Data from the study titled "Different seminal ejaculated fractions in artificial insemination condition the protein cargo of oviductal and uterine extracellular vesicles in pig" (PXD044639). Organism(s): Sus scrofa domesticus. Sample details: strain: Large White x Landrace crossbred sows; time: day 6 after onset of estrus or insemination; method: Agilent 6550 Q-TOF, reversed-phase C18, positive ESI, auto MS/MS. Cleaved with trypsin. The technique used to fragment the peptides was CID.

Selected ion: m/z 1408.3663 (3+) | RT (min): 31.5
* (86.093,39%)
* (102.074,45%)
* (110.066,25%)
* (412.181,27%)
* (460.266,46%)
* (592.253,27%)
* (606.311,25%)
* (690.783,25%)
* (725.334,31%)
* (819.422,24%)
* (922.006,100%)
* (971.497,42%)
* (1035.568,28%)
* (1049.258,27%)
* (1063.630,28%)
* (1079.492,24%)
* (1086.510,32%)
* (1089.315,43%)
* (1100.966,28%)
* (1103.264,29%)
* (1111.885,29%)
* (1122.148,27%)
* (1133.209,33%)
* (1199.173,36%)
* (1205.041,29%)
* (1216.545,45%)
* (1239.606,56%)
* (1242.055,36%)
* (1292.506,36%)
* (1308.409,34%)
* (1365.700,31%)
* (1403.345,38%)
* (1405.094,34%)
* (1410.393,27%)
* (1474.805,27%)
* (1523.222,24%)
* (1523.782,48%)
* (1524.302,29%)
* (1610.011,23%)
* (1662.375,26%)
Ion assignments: 412.181 -> b(3)+ +YFT
Putative peptide: YFTDLFDYLPLTALVDGQIFC[Carbamidomethyl]LHGGLSPSIDTLDHIR
How sure: 0.40
Precursor neutral mass: 4222.077 Da